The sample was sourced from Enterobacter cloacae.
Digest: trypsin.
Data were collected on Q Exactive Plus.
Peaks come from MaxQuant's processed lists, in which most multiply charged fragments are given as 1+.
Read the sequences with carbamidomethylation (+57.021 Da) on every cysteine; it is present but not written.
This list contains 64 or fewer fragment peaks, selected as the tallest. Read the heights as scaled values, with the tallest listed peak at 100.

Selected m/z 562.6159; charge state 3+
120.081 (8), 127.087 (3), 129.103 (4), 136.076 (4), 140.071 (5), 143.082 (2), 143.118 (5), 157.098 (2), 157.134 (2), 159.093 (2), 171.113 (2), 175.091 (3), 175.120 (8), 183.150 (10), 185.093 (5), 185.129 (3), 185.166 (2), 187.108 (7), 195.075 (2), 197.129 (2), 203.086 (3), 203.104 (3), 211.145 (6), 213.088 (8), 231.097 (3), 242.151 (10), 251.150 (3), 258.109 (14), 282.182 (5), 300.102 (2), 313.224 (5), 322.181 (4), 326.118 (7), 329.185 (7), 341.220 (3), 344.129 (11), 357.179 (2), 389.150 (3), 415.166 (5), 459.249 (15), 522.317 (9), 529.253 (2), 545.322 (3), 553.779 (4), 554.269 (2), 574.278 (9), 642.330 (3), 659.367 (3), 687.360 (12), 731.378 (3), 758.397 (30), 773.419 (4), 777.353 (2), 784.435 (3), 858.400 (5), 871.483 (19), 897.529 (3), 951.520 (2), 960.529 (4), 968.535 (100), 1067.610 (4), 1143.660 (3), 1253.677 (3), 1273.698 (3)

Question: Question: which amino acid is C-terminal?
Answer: Arginine [R].

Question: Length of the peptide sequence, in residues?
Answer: Its length is 15 residues.

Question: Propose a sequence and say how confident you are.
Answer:
1. ETMAADVPLAIDHFR: very strong, 99%

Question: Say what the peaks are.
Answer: 968.54 y8, 758.40 y6, 871.48 y7, 459.25 y3, 258.11 int(AAD), 687.36 y5, 344.13 b3-H2O, 183.15 int(PL-CO), 574.28 y4, 175.12 y1, 120.08 immonium F, 213.09 b2-H2O, 211.15 int(PL), 415.17 b4-H2O, 282.18 int(PLA), 1067.61 y9, 389.15 int(MAAD), 1253.68 y11, 231.10 b2, 203.10 a2, 203.09 int(MA), 175.09 int(MA-CO), 185.13 int(LA), 143.08 int(AA), 197.13 int(VP), 157.13 int(LA-CO), 357.18 int(AADV)

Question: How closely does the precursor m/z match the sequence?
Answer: Calculated m/z: 562.6154; error: +0.9 ppm.

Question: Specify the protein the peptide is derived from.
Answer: Aldehyde dehydrogenase (WP5S18C02_01390, A0A6S5JGE1), residues 118 to 132 (other genes whose proteins hold it: 9).

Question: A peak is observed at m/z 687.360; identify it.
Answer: The peak at m/z 687.360 belongs to y5, i.e. the last 5 residues (IDHFR), charge 1+.